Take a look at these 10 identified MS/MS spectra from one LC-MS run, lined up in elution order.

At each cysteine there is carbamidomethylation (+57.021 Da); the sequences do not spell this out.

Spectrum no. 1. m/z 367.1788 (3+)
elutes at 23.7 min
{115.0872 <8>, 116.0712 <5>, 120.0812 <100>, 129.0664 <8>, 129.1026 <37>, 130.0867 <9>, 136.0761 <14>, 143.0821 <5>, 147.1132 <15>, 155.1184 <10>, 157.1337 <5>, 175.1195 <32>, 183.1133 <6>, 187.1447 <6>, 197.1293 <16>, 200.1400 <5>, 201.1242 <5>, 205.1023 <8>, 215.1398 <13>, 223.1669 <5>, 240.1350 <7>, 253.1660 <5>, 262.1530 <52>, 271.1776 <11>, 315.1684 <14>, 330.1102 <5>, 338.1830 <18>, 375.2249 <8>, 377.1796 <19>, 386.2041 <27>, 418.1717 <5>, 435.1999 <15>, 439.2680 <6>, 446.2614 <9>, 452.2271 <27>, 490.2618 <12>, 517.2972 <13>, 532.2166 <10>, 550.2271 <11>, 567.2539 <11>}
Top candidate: KAADFDNYR
ID confidence: 99%
Fragment ions:
* 115.0872 = internal-AA-CO
* 120.0812 = F immonium
* 136.0761 = Y immonium
* 143.0821 = internal-AA
* 175.1195 = y1
* 183.1133 = b2-NH3
* 200.1400 = b2
* 253.1660 = b3-H2O
* 271.1776 = b3
* 338.1830 = y2
* 386.2041 = b4
* 435.1999 = y3-NH3
* 452.2271 = y3
* 550.2271 = y4-NH3
* 567.2539 = y4
Likely interfering peptide: EKGVAVAAIDK (3+, m/z 367.55): y1 147.1132, b3 315.1684, y3 375.2249, y4 446.2614, y5 517.2972

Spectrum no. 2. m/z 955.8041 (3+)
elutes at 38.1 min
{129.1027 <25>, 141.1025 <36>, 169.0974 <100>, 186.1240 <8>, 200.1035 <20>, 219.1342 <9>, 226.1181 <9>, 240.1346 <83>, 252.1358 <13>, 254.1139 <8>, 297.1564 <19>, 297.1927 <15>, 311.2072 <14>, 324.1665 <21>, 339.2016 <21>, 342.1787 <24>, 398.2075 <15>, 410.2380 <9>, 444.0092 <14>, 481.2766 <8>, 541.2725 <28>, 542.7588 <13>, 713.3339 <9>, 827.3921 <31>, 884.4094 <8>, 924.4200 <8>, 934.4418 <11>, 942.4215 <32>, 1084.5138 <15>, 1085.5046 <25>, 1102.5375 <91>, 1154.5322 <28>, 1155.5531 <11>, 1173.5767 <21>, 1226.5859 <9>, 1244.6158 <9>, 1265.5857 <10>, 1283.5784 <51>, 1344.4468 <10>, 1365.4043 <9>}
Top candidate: QAAAPATQSEAGAEPAAVAAPAKEGTENGTV
ID confidence: 90%
Fragment ions:
* 141.1025 = internal-AP-CO
* 169.0974 = internal-AP
* 200.1035 = b2
* 219.1342 = y2
* 240.1346 = internal-AAP
* 254.1139 = b3-NH3
* 297.1927 = internal-PAK
* 324.1665 = b4-H2O
* 339.2016 = internal-PAAV
* 342.1787 = b4
* 410.2380 = internal-PAAVA
* 481.2766 = internal-PAAVAA
* 934.4418 = y9
* 1084.5138 = y11-H2O
* 1085.5046 = y11-NH3
* 1102.5375 = y11
* 1154.5322 = b13
* 1155.5531 = y12-H2O
* 1173.5767 = y12
* 1244.6158 = y13
* 1265.5857 = b14-H2O
* 1283.5784 = b14

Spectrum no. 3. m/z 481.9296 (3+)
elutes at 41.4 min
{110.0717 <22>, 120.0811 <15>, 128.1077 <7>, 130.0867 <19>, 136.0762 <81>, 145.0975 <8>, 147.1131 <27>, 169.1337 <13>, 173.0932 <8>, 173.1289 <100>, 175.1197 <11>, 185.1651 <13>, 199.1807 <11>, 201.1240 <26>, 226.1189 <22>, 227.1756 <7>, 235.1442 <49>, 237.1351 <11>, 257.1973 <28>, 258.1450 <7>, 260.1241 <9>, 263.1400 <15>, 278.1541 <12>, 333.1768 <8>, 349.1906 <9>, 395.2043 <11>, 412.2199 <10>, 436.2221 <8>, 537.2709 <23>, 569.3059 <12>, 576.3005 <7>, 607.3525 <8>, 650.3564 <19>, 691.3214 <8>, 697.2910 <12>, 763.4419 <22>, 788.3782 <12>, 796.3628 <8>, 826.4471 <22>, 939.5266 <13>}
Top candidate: TASGIIIPDTAQEK
ID confidence: 90%
Fragment ions:
* 130.0867 = y1-NH3
* 145.0975 = a2
* 147.1131 = y1
* 173.0932 = b2
* 258.1450 = y2-H2O
* 260.1241 = b3
* 412.2199 = b5-H2O
* 576.3005 = y5
* 691.3214 = y6
* 788.3782 = y7
Likely interfering peptide: SIILTSAMK (2+, m/z 482.28): b2 201.1240, y2 278.1541, y3 349.1906, y4 436.2221, y5 537.2709, y6 650.3564, y7 763.4419

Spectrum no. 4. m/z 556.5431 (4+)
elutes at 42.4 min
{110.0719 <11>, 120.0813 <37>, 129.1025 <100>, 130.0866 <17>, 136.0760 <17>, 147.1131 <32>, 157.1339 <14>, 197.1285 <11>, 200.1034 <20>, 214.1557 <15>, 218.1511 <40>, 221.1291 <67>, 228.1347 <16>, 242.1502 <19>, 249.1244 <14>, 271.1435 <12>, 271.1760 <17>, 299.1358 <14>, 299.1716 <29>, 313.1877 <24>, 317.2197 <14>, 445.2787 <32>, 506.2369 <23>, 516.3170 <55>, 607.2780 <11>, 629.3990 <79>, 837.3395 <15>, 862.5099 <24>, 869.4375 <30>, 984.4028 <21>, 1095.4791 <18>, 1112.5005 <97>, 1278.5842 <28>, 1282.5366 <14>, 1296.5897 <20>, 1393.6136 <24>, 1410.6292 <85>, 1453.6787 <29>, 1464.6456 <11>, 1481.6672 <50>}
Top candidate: KFESDYRADPSNAIIAGAVAK
ID confidence: 99%
Fragment ions:
* 120.0813 = F immonium
* 129.1025 = y1-H2O
* 130.0866 = y1-NH3
* 136.0760 = Y immonium
* 147.1131 = y1
* 200.1034 = internal-AGA
* 218.1511 = y2
* 228.1347 = internal-GAV
* 242.1502 = internal-IAG
* 299.1358 = internal-PSN
* 299.1716 = internal-NAI
* 313.1877 = internal-IAGA
* 317.2197 = y3
* 445.2787 = y5
* 506.2369 = internal-DYRA
* 516.3170 = y6
* 607.2780 = b5
* 629.3990 = y7
* 1095.4791 = b9-NH3
* 1112.5005 = b9
* 1278.5842 = b11-H2O
* 1296.5897 = b11
* 1393.6136 = b12-NH3
* 1410.6292 = b12
* 1453.6787 = a13
* 1464.6456 = b13-NH3
* 1481.6672 = b13

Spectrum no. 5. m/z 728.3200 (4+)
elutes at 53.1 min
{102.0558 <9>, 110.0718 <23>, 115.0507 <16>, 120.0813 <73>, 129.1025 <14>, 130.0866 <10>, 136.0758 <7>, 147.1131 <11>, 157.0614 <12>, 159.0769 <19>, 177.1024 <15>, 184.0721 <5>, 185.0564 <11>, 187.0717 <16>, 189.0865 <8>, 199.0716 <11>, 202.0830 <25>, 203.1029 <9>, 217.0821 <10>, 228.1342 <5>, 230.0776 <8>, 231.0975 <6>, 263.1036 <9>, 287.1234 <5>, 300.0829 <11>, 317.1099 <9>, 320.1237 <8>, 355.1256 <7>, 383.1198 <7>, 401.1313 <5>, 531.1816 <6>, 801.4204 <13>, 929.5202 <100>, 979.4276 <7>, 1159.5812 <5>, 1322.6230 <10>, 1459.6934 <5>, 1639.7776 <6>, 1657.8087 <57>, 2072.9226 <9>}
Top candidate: SNDTESGFDANDPTHYDDPLRWTEK
ID confidence: 90%
Fragment ions:
* 102.0558 = E immonium
* 110.0718 = H immonium
* 120.0813 = F immonium
* 129.1025 = y1-H2O
* 130.0866 = y1-NH3
* 136.0758 = Y immonium
* 147.1131 = y1
* 159.0769 = internal-DA-CO
* 184.0721 = b2-H2O
* 185.0564 = b2-NH3
* 187.0717 = internal-DA
* 189.0865 = internal-DT-CO
* 199.0716 = internal-DT-H2O
* 202.0830 = b2
* 203.1029 = internal-TE-CO
* 217.0821 = internal-DT
* 230.0776 = internal-ND
* 231.0975 = internal-TE
* 263.1036 = internal-FD
* 300.0829 = b3-NH3
* 317.1099 = b3
* 320.1237 = internal-GFD
* 401.1313 = b4-NH3
* 531.1816 = internal-HYDD
* 929.5202 = y7
* 1159.5812 = y9
* 1322.6230 = y10
* 1459.6934 = y11
* 1639.7776 = y13-H2O
* 1657.8087 = y13
* 2072.9226 = y17

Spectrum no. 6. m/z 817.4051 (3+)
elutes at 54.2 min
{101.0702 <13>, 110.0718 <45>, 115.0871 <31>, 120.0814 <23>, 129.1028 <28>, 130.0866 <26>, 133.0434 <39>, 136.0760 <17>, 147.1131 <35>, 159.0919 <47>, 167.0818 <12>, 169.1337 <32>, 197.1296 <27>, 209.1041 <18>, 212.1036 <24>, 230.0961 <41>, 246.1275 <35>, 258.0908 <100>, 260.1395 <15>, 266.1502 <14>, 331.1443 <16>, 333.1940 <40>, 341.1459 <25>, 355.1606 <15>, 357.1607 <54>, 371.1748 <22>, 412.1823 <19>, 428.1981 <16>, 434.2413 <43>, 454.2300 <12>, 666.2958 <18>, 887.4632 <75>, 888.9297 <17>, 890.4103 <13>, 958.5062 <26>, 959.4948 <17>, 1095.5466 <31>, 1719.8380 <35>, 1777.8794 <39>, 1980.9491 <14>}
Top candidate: VPCIGFGPGAEAQAHAPNEITWK
ID confidence: 99%
Fragment ions:
* 101.0702 = Q immonium
* 110.0718 = H immonium
* 120.0814 = F immonium
* 129.1028 = y1-H2O
* 130.0866 = y1-NH3
* 133.0434 = C(cam) immonium
* 147.1131 = y1
* 159.0919 = W immonium
* 169.1337 = a2
* 197.1296 = b2
* 209.1041 = internal-AH
* 212.1036 = internal-PN
* 230.0961 = internal-PC-CO
* 258.0908 = internal-PC
* 331.1443 = internal-CIG
* 333.1940 = y2
* 341.1459 = internal-PNE
* 355.1606 = internal-PGAE
* 357.1607 = b3
* 371.1748 = internal-PCI
* 412.1823 = internal-APNE
* 428.1981 = internal-PCIG
* 434.2413 = y3
* 454.2300 = internal-PNEI
* 887.4632 = y7
* 888.9297 = y17^2
* 958.5062 = y8
* 1095.5466 = y9
* 1719.8380 = y16
* 1980.9491 = y19

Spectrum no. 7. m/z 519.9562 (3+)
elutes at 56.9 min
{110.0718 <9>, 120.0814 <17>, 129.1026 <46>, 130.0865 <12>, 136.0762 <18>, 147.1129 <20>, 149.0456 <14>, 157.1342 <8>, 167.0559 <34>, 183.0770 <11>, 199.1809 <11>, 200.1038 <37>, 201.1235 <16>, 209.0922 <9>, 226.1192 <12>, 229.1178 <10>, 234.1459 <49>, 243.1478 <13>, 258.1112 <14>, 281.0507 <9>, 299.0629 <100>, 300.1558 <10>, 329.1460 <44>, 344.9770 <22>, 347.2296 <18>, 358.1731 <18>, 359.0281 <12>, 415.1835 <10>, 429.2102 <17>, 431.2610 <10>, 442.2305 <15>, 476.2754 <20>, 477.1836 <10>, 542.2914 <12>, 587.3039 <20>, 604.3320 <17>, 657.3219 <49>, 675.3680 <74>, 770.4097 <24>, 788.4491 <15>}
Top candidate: NKDAIDLLAQEISK
ID confidence: 99%
Fragment ions:
* 129.1026 = y1-H2O
* 130.0865 = y1-NH3
* 147.1129 = y1
* 200.1038 = internal-AQ
* 201.1235 = internal-IS
* 226.1192 = b2-NH3
* 229.1178 = internal-ID
* 234.1459 = y2
* 243.1478 = b2
* 258.1112 = internal-QE
* 300.1558 = internal-DAI
* 329.1460 = internal-AQE
* 347.2296 = y3
* 358.1731 = b3
* 415.1835 = internal-DAID
* 429.2102 = b4
* 442.2305 = internal-LAQE
* 476.2754 = y4
* 542.2914 = b5
* 587.3039 = y5-NH3
* 604.3320 = y5
* 657.3219 = b6
* 675.3680 = y6
* 770.4097 = b7
* 788.4491 = y7

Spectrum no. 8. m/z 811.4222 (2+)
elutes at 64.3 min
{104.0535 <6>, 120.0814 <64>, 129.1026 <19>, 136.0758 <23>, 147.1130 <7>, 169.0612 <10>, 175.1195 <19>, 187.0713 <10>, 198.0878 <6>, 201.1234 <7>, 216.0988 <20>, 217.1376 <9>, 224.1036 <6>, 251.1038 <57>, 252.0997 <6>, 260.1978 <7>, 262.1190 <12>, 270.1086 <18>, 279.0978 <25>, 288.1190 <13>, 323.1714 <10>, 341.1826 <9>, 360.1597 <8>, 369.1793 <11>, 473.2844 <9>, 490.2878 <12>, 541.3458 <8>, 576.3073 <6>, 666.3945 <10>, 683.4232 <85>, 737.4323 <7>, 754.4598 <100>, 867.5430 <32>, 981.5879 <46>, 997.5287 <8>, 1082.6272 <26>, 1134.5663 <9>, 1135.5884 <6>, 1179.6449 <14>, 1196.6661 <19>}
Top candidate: DYFNTNIAPLAGGIR
ID confidence: 99%
Fragment ions:
* 120.0814 = F immonium
* 136.0758 = Y immonium
* 175.1195 = y1
* 198.0878 = internal-NT-H2O
* 216.0988 = internal-NT
* 251.1038 = a2
* 262.1190 = internal-FN
* 279.0978 = b2
* 473.2844 = y5
* 666.3945 = y7-NH3
* 683.4232 = y7
* 737.4323 = y8-NH3
* 754.4598 = y8
* 867.5430 = y9
* 981.5879 = y10
* 1082.6272 = y11
* 1179.6449 = y12-NH3

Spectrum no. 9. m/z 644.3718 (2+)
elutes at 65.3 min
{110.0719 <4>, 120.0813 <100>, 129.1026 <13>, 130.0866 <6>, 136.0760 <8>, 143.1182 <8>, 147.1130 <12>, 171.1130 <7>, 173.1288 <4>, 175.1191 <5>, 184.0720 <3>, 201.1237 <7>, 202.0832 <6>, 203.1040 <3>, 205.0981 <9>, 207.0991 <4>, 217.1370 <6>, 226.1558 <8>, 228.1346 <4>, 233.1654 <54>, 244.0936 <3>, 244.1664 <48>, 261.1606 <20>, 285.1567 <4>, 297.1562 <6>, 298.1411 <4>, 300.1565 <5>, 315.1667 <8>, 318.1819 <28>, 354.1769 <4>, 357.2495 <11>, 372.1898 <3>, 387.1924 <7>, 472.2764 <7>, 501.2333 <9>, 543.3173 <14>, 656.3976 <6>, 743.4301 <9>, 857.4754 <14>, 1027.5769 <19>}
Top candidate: IFGLNSIADLPK
ID confidence: 99%
Fragment ions:
* 120.0813 = F immonium
* 129.1026 = y1-H2O
* 130.0866 = y1-NH3
* 143.1182 = internal-GL-CO
* 147.1130 = y1
* 171.1130 = internal-GL
* 173.1288 = internal-SI-CO
* 184.0720 = internal-NS-H2O
* 201.1237 = internal-SI
* 202.0832 = internal-NS
* 205.0981 = internal-FG
* 226.1558 = y2-H2O
* 228.1346 = internal-LN
* 233.1654 = a2
* 244.1664 = y2
* 261.1606 = b2
* 285.1567 = internal-GLN
* 297.1562 = internal-LNS-H2O
* 300.1565 = internal-IAD
* 315.1667 = internal-LNS
* 318.1819 = b3
* 357.2495 = y3
* 372.1898 = internal-GLNS
* 472.2764 = y4
* 543.3173 = y5
* 656.3976 = y6
* 743.4301 = y7
* 857.4754 = y8
* 1027.5769 = y10

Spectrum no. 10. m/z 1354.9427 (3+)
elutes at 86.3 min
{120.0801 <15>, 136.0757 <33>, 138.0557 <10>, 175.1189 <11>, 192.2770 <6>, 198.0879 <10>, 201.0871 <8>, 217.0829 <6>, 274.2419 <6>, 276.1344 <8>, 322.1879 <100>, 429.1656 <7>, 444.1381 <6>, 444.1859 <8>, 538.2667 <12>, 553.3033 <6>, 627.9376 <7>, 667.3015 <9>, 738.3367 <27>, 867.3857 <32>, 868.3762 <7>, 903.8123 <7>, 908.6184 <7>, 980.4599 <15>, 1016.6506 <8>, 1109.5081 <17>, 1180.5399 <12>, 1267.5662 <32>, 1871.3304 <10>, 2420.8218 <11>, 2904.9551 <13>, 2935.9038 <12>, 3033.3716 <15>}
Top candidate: ILQSETETFQNAADYAEYTDETFQSAELEAETDFR
ID confidence: 90%
Fragment ions:
* 120.0801 = F immonium
* 136.0757 = Y immonium
* 175.1189 = y1
* 201.0871 = internal-AE
* 217.0829 = internal-SE
* 276.1344 = internal-FQ
* 322.1879 = y2
* 538.2667 = y4
* 553.3033 = b5-H2O
* 667.3015 = y5
* 738.3367 = y6
* 867.3857 = y7
* 980.4599 = y8
* 1109.5081 = y9
* 1180.5399 = y10
* 1267.5662 = y11

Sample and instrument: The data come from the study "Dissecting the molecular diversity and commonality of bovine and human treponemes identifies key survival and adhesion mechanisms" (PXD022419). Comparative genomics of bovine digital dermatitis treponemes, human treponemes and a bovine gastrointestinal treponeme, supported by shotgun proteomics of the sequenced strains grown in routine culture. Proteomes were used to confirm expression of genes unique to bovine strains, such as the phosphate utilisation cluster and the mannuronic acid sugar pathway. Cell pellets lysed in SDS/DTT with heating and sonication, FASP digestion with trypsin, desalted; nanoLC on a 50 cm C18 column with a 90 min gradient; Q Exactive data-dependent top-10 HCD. Sample conditions: material: cell pellet. Protease for the digest: trypsin. Data acquired on Q Exactive.